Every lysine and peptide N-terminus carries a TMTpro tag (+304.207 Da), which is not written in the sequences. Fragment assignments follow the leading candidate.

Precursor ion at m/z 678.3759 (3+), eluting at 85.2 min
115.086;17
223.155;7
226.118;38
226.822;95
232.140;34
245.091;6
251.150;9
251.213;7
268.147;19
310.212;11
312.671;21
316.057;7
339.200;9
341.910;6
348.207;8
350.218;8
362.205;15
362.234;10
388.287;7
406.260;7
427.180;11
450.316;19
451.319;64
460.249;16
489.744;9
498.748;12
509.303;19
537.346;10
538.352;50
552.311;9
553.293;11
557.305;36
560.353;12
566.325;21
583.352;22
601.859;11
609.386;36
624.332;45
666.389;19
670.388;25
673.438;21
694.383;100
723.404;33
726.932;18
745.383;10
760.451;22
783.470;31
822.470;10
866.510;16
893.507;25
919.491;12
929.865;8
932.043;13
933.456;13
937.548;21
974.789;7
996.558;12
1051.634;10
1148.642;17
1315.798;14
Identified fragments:
- y2, 232.140
- int PQL, 339.200
- b1, 362.234
- y4, 460.249
- b2, 509.303
- y5, 557.305
- b3, 566.325
- a4, 666.389
- y6, 670.388
- b4, 694.383
- y7, 783.470
- y8-64, 866.510
- b6, 919.491
- y9-64, 937.548
Best candidate: GFGQPQLAM[+15.9949]ILPLDGR (99%)
Calculated mass: 2032.1100 Da; Bond coverage: 10 of 15; Precursor neutral mass: 2032.106 Da; Order taken from the database: P5-Q6, L7-M9, L13-D14, G15-R16
Probably co-isolated: TM[+15.9949]AVVAPLVLHLPAEEIASK/4 at m/z 679.15, with y1 451.319, y2 538.352, b2 553.293, y3 609.386, b3 624.332, b4 723.404, b5 822.470, b6 893.507, y8 1148.642, b10 1315.798

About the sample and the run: Enzyme used for proteolysis: trypsin. The instrument used was Orbitrap Fusion Lumos.